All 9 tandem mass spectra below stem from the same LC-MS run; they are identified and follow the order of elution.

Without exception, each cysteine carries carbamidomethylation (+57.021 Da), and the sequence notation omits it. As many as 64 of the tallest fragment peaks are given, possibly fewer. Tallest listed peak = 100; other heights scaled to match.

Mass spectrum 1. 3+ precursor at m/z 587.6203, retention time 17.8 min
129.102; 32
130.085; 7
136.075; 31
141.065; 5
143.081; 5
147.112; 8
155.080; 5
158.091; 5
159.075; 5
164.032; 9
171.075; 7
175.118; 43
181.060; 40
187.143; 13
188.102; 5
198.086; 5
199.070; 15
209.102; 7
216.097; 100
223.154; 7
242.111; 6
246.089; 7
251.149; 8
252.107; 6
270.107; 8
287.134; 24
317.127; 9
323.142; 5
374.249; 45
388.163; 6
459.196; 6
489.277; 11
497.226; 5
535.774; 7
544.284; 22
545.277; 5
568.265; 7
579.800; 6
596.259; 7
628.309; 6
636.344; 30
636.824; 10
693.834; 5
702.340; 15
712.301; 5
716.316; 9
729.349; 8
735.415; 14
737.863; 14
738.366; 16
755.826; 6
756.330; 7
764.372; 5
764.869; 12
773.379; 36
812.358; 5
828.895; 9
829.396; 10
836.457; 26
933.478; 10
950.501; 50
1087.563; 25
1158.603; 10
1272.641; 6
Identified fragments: AA internal 143.081, y1-NH3 158.091, y1 175.118, a2 188.102, b2-H2O 198.086, b2-NH3 199.070, AH internal 209.102, b2 216.097, MN internal 246.089, HN internal 252.107, b3-NH3 270.107, b3 287.134, AMN internal 317.127, y3 374.249, AAMN internal 388.163, y4 489.277, y9-NH3^2 535.774, y9^2 544.284, y10^2 579.800, y11-NH3^2 628.309, y5 636.344, y11^2 636.824, y12-NH3^2 693.834, y12^2 702.340, y13-NH3^2 729.349, y6 735.415, y13^2 737.863, y13^2+i 738.366, y14-H2O^2 764.372, y14-NH3^2 764.869, y14^2 773.379, y15-NH3^2 828.895, y15-NH3^2+i 829.396, y7 836.457, y8-NH3 933.478, y8 950.501, y9 1087.563, y10 1158.603, y11 1272.641
Candidate sequences: {"SQAAMNAHNTVFDAKR": "99%"}

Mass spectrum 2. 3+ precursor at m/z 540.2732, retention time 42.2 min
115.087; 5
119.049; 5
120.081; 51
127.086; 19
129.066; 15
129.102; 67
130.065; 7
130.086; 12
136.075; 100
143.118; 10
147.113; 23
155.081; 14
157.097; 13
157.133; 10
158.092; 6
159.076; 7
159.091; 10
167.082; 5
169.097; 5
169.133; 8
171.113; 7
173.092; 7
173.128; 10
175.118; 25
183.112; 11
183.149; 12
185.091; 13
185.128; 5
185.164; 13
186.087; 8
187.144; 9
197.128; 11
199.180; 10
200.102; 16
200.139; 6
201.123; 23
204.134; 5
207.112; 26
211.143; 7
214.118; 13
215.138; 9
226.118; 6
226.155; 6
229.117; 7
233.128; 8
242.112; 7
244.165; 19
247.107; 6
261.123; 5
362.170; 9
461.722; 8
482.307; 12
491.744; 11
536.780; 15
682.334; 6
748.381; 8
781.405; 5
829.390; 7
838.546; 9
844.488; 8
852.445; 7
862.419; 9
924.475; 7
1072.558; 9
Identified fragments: imm F 120.081, b2 129.066, y1-H2O 129.102, y1-NH3 130.086, imm Y 136.075, y1 147.113, b3 200.102, y2-H2O 226.155, y2 244.165, y9^2 536.780, PLNYHG internal 682.334, y6 748.381, y7 862.419, y9 1072.558
Candidate sequences: {"AGAYPSPLNYHGFPK": "99%"}

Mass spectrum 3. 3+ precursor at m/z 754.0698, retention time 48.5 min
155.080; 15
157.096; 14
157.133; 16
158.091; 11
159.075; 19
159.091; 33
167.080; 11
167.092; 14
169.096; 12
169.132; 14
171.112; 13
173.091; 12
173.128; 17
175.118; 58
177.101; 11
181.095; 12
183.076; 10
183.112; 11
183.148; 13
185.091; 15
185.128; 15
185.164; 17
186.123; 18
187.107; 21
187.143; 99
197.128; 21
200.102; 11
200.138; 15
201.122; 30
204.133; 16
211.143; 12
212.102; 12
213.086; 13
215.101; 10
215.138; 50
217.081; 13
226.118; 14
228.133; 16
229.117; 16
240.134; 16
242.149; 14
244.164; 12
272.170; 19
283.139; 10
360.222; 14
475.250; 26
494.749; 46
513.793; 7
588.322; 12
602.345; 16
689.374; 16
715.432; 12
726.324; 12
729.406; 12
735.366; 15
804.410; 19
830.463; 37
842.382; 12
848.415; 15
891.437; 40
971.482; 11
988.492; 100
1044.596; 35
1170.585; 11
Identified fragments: PS-CO internal 157.096, TG internal 159.075, PS-H2O internal 167.080, PS internal 185.091, GK internal 186.123, DV-CO internal 187.107, a2 187.143, b2-H2O 197.128, LD-CO internal 201.122, DV internal 215.101, b2 215.138, DT internal 217.081, LD internal 229.117, b5-H2O^2 242.149, y3 360.222, y4 475.250, y9^2 494.749, b10-H2O^2 513.793, b6 602.345, y6 689.374, b7 715.432, y7 804.410, y8 891.437, y9 988.492, b10 1044.596
Candidate sequences: {"TLTGKTITLDVEPSDTIDNVK": "99%"}

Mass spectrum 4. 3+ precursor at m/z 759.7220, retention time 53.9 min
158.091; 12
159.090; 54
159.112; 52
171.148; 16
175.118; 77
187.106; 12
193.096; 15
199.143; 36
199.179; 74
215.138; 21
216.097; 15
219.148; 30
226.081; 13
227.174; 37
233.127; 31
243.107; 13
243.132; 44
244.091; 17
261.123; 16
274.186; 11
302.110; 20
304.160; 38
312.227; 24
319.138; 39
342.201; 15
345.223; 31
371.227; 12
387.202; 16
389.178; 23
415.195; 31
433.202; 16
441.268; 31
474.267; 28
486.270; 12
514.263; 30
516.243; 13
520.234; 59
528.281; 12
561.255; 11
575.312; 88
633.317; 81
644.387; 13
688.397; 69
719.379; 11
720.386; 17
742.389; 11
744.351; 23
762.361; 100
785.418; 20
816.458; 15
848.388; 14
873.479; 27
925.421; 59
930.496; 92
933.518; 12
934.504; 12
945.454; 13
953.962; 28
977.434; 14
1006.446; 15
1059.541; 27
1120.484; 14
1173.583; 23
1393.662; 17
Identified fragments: y1-NH3 158.091, y1 175.118, a2 199.179, EGG-H2O internal 226.081, b2 227.174, GGQ internal 243.107, EGG internal 244.091, y2 274.186, y3 345.223, b4 371.227, PPGY internal 415.195, y4 474.267, PPGYV internal 514.263, y5 575.312, y6 688.397, b8 785.418, y7 816.458, y8 873.479, y9 930.496, y18-NH3^2 945.454, y18^2 953.962, y10 1059.541, y11 1173.583, y13 1393.662
Candidate sequences: {"LIGSPPGYVGYNEGGQLTEAVR": "99%"}

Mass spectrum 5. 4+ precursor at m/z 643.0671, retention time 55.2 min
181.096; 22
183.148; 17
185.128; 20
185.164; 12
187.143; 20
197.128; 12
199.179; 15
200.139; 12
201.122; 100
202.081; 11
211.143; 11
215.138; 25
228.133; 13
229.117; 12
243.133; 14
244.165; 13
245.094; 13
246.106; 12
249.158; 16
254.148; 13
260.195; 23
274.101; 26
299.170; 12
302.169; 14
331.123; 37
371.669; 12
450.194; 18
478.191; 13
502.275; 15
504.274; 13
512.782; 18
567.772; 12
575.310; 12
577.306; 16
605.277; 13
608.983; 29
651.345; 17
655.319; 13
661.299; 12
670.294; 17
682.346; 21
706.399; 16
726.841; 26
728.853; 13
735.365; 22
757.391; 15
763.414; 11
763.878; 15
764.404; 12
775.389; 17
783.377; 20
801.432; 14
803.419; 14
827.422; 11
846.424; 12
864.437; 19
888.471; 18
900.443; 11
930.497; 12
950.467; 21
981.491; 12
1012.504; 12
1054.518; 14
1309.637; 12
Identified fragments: b2 201.122, y2 260.195, b3 302.169, y19^4 567.772, y11^2 682.346, y5 706.399, y12^2 763.878, y7 950.467, y17^2 1012.504
Candidate sequences: {"SITPM[+15.9949]GGFVHYGEVKEDWLM[+15.9949]LK": "90%"}

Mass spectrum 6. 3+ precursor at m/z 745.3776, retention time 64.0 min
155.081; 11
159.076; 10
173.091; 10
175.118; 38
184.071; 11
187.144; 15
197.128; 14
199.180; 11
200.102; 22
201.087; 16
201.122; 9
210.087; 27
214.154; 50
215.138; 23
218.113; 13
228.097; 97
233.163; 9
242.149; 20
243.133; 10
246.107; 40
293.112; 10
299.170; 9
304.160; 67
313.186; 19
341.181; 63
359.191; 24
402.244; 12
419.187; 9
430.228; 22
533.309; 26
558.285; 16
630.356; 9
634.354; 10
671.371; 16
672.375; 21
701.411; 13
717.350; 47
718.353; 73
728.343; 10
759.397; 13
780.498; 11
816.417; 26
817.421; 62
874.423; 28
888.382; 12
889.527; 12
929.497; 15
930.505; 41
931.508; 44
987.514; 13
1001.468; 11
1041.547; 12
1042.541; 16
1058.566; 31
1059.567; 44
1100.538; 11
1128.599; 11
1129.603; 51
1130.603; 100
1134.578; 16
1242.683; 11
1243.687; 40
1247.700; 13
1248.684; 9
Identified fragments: y1 175.118, y4 402.244, y6 630.356, y7 759.397, y8 874.423, b8 888.382, y9 987.514, b9 1001.468, b10 1100.538, y10 1134.578
Candidate sequences: {"KASENTPCIVFIDEIDAVGR": "90%"}

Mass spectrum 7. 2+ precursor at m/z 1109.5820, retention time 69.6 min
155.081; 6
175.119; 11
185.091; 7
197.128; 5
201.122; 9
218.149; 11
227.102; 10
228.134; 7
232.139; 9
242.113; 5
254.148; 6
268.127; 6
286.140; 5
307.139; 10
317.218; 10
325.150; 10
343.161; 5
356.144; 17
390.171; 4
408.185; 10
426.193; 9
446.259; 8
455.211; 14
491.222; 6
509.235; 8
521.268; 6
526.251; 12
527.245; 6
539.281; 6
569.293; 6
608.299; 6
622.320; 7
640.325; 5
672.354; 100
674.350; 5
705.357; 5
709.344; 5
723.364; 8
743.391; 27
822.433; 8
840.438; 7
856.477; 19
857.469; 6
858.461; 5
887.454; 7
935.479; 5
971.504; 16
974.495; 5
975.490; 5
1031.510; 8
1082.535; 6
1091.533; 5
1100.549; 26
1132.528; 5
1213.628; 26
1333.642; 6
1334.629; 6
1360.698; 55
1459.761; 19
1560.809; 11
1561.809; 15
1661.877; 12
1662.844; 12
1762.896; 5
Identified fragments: GP internal 155.081, PS internal 185.091, b2-H2O 197.128, y2-NH3 201.122, y2 218.149, PE internal 227.102, GPS internal 242.113, b3-H2O 254.148, PST-H2O internal 268.127, PST internal 286.140, y3 317.218, TGPS internal 343.161, PEE internal 356.144, y4 446.259, PEEV internal 455.211, PEEVA internal 526.251, b6-H2O 539.281, b7-H2O 640.325, y6 672.354, y7 743.391, y15-H2O^2 822.433, b9-H2O 840.438, y8 856.477, b9 858.461, y9 971.504, y10-H2O 1082.535, y10 1100.549, y11 1213.628, y12 1360.698, y13 1459.761, y14 1560.809, y14+i 1561.809, y15 1661.877, y16 1762.896
Candidate sequences: {"LTGPSTTTVFLEDLAPEEVAK": "99%"}

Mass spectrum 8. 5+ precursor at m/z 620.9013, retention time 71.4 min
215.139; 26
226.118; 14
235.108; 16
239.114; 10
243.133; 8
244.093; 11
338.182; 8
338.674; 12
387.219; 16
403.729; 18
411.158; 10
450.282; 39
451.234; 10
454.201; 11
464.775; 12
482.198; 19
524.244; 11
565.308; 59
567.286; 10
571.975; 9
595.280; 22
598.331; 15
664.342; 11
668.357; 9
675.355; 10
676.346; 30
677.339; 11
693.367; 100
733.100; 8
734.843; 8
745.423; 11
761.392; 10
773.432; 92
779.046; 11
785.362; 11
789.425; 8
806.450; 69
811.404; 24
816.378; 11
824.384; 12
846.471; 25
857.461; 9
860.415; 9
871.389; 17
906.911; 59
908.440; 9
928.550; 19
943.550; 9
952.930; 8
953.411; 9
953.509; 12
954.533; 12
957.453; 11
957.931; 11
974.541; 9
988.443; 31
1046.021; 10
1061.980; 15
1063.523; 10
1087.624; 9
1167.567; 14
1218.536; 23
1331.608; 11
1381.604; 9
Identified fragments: b3-H2O 226.118, AGD internal 244.093, y5-H2O^2 338.182, y5-NH3^2 338.674, y6^2 403.729, GDTH internal 411.158, y3 450.282, y4 565.308, y13^3 571.975, y5-H2O 675.355, y5-NH3 676.346, y5 693.367, y6-NH3 789.425, y6 806.450, b9 824.384, y13^2 857.461, y7 953.509, y16^2 1046.021, y19^2 1167.567
Candidate sequences: {"ATAGDTHLGGEDFDNRLVDYFLQDFKR": "90%"}

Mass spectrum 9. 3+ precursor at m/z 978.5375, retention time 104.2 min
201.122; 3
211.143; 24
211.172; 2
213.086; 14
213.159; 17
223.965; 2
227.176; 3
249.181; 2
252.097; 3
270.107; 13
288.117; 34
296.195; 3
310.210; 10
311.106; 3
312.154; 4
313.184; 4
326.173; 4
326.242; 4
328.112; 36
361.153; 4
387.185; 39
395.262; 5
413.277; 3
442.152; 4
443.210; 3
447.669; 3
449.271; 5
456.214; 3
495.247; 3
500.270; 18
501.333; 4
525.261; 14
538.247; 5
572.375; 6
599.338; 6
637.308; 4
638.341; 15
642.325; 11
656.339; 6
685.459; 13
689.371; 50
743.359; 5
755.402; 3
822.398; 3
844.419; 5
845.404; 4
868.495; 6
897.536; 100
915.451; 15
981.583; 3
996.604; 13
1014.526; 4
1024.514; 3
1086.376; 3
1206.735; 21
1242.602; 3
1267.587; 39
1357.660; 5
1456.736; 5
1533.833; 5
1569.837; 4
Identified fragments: b2 213.159, TDA-H2O internal 270.107, TDA internal 288.117, PLV internal 310.210, VPD internal 312.154, IAQ internal 313.184, b3 326.242, PDD internal 328.112, SIC internal 361.153, b4-H2O 395.262, b4 413.277, NPDD internal 442.152, y8^2 449.271, y4 501.333, PDIAQ internal 525.261, PDDPL internal 538.247, y5 572.375, y6 685.459, b7-H2O 755.402, b8-H2O 868.495, y8 897.536, b9-H2O 981.583, y9 996.604, y11 1206.735, y14 1533.833
Candidate sequences: {"VLLSICSLLTDANPDDPLVPDIAQLLK": "90%"}

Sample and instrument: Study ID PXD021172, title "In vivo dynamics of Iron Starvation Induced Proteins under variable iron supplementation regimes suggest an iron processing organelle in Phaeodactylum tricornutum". Sample species: Phaeodactylum tricornutum. The study follows the in vivo localisation of fluorescently tagged iron starvation induced proteins in the diatom Phaeodactylum tricornutum under different iron sources and iron status. A global proteomic analysis compared iron-deficient cells with iron-deficient cells exposed to the siderophore-analogue gallium-desferrichrome (Ga(III)-DFCH) to identify cellular responses to siderophores. Sample details: material: cells. The protein sample was treated with trypsin for digestion. What were the spectra measured on? Q Exactive Plus.